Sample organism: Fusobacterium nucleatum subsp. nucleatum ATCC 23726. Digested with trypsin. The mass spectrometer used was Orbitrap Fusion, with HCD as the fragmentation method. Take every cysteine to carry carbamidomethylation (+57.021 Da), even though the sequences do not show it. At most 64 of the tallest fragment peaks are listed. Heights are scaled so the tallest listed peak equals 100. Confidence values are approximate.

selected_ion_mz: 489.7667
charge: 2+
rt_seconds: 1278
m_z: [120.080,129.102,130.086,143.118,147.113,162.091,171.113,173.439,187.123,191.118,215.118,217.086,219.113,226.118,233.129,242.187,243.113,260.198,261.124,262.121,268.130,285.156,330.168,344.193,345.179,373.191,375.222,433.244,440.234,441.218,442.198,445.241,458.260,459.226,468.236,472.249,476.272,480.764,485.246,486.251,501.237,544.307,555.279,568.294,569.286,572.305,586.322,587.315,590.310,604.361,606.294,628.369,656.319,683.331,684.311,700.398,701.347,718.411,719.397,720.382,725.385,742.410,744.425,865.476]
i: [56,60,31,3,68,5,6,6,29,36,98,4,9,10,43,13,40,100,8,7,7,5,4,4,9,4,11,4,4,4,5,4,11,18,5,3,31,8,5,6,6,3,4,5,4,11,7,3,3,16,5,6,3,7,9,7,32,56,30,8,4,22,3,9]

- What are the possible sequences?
  [+42.0106]-AFNKTDLK, 85%

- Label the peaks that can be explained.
  F immonium (120.080) | y1-H2O (129.102) | y1-NH3 (130.086) | y1 (147.113) | a2 (233.129) | y2-H2O (242.187) | b2-H2O (243.113) | y2 (260.198) | b2 (261.124) | int. FN (262.121) | int. TDL (330.168) | int. NKT (344.193) | int. KTD (345.179) | y3 (375.222) | y7++ (433.244) | y4-H2O (458.260) | y4 (476.272) | p-H2O++ (480.764) | b4-H2O (485.246) | y5 (604.361) | y6-H2O (700.398) | y6 (718.411) | y7 (865.476)

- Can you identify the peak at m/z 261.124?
  What appears at m/z 261.124 is b2, namely the first 2 residues (AF), charge 1+.

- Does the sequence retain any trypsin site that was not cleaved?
  Cleavage was missed after K4, for a total of 1.